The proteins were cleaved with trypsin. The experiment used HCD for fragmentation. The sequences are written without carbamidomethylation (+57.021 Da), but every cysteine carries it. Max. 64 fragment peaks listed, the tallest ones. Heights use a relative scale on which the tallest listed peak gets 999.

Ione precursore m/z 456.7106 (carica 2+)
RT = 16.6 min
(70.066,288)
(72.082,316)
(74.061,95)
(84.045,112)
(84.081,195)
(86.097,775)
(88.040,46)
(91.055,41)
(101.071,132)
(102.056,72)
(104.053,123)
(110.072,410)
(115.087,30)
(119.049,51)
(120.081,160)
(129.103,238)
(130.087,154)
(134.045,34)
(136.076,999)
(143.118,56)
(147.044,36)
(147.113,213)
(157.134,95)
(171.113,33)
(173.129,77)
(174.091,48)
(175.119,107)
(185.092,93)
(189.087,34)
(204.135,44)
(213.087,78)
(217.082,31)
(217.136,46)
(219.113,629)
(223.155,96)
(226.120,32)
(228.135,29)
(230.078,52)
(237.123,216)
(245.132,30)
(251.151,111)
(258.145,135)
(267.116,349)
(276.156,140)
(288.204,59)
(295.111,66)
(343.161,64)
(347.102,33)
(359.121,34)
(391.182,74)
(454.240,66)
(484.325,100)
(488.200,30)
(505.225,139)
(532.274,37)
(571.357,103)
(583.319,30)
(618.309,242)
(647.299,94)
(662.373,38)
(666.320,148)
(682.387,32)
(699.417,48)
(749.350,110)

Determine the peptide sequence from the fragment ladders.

The precursor appears at m/z 456.7106 with charge 2+; its neutral mass is 911.407 Da.

From a start of water plus a proton (19.018), the y ions read from the C-terminal end:
y1 147.113: +128.095 = K
y2 276.156: +129.043 = E
y3 391.182: +115.026 = D
y4 505.225: +114.043 = N
y5 618.309: +113.084 = L/I
y6 749.350: +131.041 = M
From the final y ion to the full peptide (MH+): 163.06 = Y

The peptide YMINDEK is the match, with a theoretical mass of 911.406 Da. The masses do not tell L from I, so that choice is not read from the ladders.

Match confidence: high
Interpreted peaks: immonium E-H2O at 84.045 | immonium K-NH3 at 84.081 | immonium L/I at 86.097 | immonium D at 88.040 | immonium E at 102.056 | immonium M at 104.053 | y1-H2O at 129.103 | y1-NH3 at 130.087 | immonium Y at 136.076 | y1 at 147.113 | MI-CO internal at 217.136 | IN internal at 228.135 | ND internal at 230.078 | MI internal at 245.132 | y2-H2O at 258.145 | a2 at 267.116 | y2 at 276.156 | b2 at 295.111 | IND internal at 343.161 | NDE internal at 359.121 | y3 at 391.182 | y4-NH3 at 488.200 | y4 at 505.225 | y5 at 618.309 | y6 at 749.350